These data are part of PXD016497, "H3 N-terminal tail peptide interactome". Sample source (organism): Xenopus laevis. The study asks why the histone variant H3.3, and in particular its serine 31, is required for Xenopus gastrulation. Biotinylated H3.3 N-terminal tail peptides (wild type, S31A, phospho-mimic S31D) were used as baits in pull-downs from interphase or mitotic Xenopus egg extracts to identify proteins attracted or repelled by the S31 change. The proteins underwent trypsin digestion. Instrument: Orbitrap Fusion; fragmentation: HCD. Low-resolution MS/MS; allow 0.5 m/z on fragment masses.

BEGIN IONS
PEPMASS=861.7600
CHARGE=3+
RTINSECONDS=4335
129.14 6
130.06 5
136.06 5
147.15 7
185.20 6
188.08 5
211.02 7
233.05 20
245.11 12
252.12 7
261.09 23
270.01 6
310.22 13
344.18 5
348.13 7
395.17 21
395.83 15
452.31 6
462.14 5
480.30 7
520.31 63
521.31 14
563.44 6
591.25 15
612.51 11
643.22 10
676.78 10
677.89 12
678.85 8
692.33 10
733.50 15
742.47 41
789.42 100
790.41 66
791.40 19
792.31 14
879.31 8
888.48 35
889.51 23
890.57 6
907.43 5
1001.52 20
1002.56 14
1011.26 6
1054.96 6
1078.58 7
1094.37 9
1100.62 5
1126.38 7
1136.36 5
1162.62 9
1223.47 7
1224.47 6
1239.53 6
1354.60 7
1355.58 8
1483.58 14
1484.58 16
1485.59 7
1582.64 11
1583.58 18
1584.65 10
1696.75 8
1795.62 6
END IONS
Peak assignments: y1 +K = 147.15, y2 +Y = 310.22, y4 +PL = 520.31, y5 +A = 591.25, y6 +T = 692.33, y7 +P = 789.42, y7^2+ = 395.17, y8 +V = 888.48, y9 +I = 1001.52, y10 +V = 1100.62, b2 +ME = 261.09, b3 +S = 348.13, b9 = 1126.38, b10 +I = 1239.53, b11 +D = 1354.60, b11^2+ = 677.89, b12 +E = 1483.58, b12^2+ = 742.47, b13 +V = 1582.64, y1-H2O = 129.14, b12-H2O^2+ = 733.50, a2 = 233.05, immonium Y = 136.06, y4 13C = 521.31, y7 13C = 790.41, y8 13C = 889.51, y9 13C = 1002.56, b12 13C = 1484.58
Suggested sequence: MESQSEYRDIDEVIVPTAPLYK
Probability: 0.99
Also possible: nothing close
Mods: none | Formula: C114H179N27O39S | Calculated mass: 2582.2574 Da | Error: +0.3 ppm | Backbone bonds with an ion: 14 of 21 | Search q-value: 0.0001 | Observed mass: 2582.258 Da